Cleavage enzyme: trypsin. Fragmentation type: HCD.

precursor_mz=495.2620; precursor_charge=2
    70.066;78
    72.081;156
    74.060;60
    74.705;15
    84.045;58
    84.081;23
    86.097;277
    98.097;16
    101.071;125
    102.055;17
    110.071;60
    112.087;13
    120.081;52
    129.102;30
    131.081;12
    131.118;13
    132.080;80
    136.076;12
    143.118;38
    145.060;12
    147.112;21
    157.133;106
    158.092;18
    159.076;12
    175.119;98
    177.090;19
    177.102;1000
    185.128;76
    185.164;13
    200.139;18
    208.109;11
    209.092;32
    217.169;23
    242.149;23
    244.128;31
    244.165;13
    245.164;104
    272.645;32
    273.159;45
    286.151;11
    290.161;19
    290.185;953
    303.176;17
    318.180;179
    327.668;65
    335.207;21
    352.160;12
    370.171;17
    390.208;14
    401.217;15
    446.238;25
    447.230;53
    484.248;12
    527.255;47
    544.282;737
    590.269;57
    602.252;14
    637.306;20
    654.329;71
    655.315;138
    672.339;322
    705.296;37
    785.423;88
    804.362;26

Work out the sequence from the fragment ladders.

Precursor record: m/z 495.2620 | charge 2+ | neutral mass 988.509 Da.

y ladder, read from the C-terminal end, beginning with water plus a proton (19.018):
y1 175.119: +156.101 = R
y2 303.176: +128.057 = Q
y3 390.208: +87.032 = S
y4 447.230: +57.022 = G
y5 544.282: +97.052 = P
y6 672.339: +128.057 = Q
y7 785.423: +113.084 = L/I
Gap between the last y ion and the whole peptide (MH+): 204.09 = F with the terminal +57.02

b series (read from the N-terminus; start 1.007, a proton):
b? 318.180: +317.173 = an unread stretch
b? 446.238: +128.058 = Q

With a calculated mass of 988.509 Da, [Carbamidomethyl]-FLQPGSQR is the matched peptide. The mass differences alone cannot distinguish L from I.

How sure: highly likely, 85%
Peak assignments:
immonium P 70.066
immonium Q-NH3 84.045
immonium L/I 86.097
immonium Q 101.071
immonium R-NH3 112.087
immonium F 120.081
int. GS 145.060
y1-NH3 158.092
y1 175.119
a1 177.102
int. LQ 242.149
y5 2+ 272.645
y2-NH3 286.151
a2 290.185
y2 303.176
b2 318.180
y6-H2O 2+ 327.668
int. QPGS 370.171
y3 390.208
b3 446.238
y4 447.230
y5-NH3 527.255
y5 544.282
y6-H2O 654.329
y6-NH3 655.315
y6 672.339
y7 785.423